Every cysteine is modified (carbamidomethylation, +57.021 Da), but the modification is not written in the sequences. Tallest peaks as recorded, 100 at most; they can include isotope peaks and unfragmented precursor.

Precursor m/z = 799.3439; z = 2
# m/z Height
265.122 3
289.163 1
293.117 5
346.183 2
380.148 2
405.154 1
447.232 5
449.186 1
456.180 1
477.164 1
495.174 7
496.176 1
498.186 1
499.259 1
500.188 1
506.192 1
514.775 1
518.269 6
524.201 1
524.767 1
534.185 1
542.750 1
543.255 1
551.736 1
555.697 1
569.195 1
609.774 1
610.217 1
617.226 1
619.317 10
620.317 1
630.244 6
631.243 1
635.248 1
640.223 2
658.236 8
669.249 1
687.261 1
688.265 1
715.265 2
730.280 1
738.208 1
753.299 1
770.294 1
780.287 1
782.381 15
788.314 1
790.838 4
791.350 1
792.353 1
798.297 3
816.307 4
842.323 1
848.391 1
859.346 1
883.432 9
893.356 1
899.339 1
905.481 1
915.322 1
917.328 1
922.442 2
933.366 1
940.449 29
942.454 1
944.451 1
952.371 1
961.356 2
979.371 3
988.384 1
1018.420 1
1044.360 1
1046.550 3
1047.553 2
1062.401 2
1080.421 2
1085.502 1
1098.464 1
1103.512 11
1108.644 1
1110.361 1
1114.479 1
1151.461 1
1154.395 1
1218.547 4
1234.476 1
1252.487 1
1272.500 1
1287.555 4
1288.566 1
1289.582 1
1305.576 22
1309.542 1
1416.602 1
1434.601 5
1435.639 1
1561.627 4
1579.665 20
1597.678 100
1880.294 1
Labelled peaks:
a2: 265.12
y2: 289.16
b2: 293.12
y3: 346.18
b3: 380.15
y4: 447.23
b4-H2O: 477.16
b4: 495.17
b4 13C: 496.18
y5: 518.27
y10-H2O^2: 543.26
y11^2: 609.77
y6: 619.32
y6 13C: 620.32
a5: 630.24
a5 13C: 631.24
b5-H2O: 640.22
b5: 658.24
a6: 687.26
a6 13C: 688.27
b6: 715.27
y7: 782.38
a7: 788.31
p-NH3^2: 790.84
b7: 816.31
y8: 883.43
y9-H2O: 922.44
y9: 940.45
b8-H2O: 961.36
b8: 979.37
b9-H2O: 1062.40
b9: 1080.42
y10-H2O: 1085.50
y10: 1103.51
b10: 1151.46
y11: 1218.55
b11: 1252.49
y12-H2O: 1287.56
y12-H2O 13C: 1288.57
y12: 1305.58
b12: 1309.54
y13-H2O: 1416.60
y13: 1434.60
p: 1597.68
Best hit: YESDYGTYTATGNR (high)
Modifications: none | Elemental formula: C68H96N18O27 | Monoisotopic mass: 1596.6692 Da | Intensity explained: 83% | Backbone bonds with an ion: 12 of 13 | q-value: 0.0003 | Neutral mass: 1596.673 Da | Order not shown by the fragments: N13-R14

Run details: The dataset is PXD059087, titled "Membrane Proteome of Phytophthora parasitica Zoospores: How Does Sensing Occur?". Sample species: Phytophthora nicotianae. Conditions of this sample: material: zoospore cell body membrane fraction; time: zoospore stage; medium: V8 liquid medium, then 2% water agar for 7 days, zoospores released in water; extract: membrane-enriched (Mem-PER), SDS-PAGE gel band in-gel tryptic digest. Protease used: trypsin. Instrument | timsTOF Pro.